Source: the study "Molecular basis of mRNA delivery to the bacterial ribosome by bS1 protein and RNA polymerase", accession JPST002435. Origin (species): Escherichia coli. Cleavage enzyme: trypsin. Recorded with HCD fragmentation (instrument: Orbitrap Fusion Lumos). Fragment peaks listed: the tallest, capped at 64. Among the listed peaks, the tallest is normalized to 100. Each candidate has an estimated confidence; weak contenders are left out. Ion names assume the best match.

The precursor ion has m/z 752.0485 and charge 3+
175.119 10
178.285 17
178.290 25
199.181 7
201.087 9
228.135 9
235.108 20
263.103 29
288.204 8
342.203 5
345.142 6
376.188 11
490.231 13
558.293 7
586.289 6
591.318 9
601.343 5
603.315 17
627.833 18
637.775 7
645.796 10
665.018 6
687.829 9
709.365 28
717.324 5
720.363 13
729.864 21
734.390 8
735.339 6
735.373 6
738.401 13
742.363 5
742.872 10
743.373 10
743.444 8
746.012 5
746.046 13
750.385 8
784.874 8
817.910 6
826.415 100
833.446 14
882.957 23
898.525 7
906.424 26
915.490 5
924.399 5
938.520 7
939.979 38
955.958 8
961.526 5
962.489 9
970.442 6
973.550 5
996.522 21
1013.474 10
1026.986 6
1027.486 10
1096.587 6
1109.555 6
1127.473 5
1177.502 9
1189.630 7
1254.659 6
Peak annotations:
y1 +R: 175.12
y7: 601.34
y8 +H: 738.40
y10 +TV: 938.52
y12 +SA: 1096.59
y14 +TG: 1254.66
y14++: 627.83
y15++ +Y: 709.37
y17++ +FS: 826.42
y18++ +L: 882.96
y19++ +N: 939.98
y20++ +L: 996.52
b2 +DF: 263.10
b3 +L: 376.19
b4 +N: 490.23
b5 +L: 603.32
b6 +F: 750.39
b5-NH3: 586.29
a2: 235.11
p-H2O+++: 746.05
LN internal: 228.14
What it could be:
1. DFLNLFSYTGSATVHAGLGGAR - 0.99
Modifications: none
Molecular formula: C101H152N28O31
Precursor mass error: +2.6 ppm
Share of listed intensity explained: 51%
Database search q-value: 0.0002
Protein: Ribosomal RNA large subunit methyltransferase K/L (rlmL, Q8XDB2)
Position in protein: 541-562
Taxon: Escherichia coli
Neutral mass: 2253.124 Da